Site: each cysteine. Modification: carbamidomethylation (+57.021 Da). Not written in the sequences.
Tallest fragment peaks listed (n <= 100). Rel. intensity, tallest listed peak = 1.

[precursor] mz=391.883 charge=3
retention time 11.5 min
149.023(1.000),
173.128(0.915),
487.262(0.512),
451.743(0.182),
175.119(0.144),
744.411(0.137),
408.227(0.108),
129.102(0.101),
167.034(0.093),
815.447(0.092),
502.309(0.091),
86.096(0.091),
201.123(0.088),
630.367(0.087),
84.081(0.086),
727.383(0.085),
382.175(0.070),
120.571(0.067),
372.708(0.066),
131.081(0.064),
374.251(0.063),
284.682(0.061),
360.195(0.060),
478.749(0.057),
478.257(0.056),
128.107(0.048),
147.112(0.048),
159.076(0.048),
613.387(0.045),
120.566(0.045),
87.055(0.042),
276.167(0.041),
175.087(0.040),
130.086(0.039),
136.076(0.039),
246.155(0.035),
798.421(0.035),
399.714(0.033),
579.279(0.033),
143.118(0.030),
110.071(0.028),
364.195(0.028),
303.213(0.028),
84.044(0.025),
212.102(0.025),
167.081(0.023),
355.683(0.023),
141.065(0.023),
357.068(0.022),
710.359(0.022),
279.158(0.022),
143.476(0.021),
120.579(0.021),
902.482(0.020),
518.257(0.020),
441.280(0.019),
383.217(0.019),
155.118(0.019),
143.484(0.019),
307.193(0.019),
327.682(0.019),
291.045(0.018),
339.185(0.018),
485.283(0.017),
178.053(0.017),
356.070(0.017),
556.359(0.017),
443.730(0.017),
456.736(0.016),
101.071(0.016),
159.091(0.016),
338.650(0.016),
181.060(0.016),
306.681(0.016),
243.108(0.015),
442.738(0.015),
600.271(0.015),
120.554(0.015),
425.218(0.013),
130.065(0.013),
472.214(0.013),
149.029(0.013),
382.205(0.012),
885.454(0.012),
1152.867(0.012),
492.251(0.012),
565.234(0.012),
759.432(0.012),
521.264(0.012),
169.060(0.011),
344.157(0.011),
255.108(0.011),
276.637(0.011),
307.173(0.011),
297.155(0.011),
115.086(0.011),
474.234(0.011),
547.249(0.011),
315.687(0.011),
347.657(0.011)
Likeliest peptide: SIASANQQAKR (almost certain, 99%)
Chemical formula: C47H84N18O17
Calculated mass: 1172.6262 Da
Backbone bonds with an ion: 9 of 10
Protein match: Condensin complex subunit 1 (dpy-28, Q9U2M1)
Organism: Caenorhabditis elegans
Stretches of unproven order: S1-I2
Assignments:
imm(Q-NH3)	84.044
imm(K-NH3)	84.081
imm(L/I)	86.096
imm(N)	87.055
imm(Q)	101.071
AS-CO internal	131.081
AS-H2O internal	141.065
AS internal	159.076
a2	173.128
y1	175.119
b2	201.123
NQ internal	243.108
y2	303.213
y5-NH3++	307.173
y5++	315.687
ASAN internal	344.157
y6-NH3++	364.195
y6++	372.708
y3	374.251
y7-NH3++	399.714
y7++	408.227
y8-H2O++	442.738
y8++	451.743
y9-H2O++	478.257
y9-NH3++	478.749
y4-NH3	485.283
y9++	487.262
y4	502.309
y5	630.367
y6-NH3	727.383
y6	744.411
y7-NH3	798.421
y7	815.447
y8-NH3	885.454
y8	902.482

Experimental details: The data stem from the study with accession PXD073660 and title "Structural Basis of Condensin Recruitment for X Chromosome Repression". The sample was taken from Caenorhabditis elegans. Recorded for this sample: treatment: BS3 cross-linking; dose: 0.5 mM BS3; extract: in-gel trypsin digest of cross-linked bands. Proteins were digested with trypsin. Measurements were performed with Orbitrap Ascend as the instrument.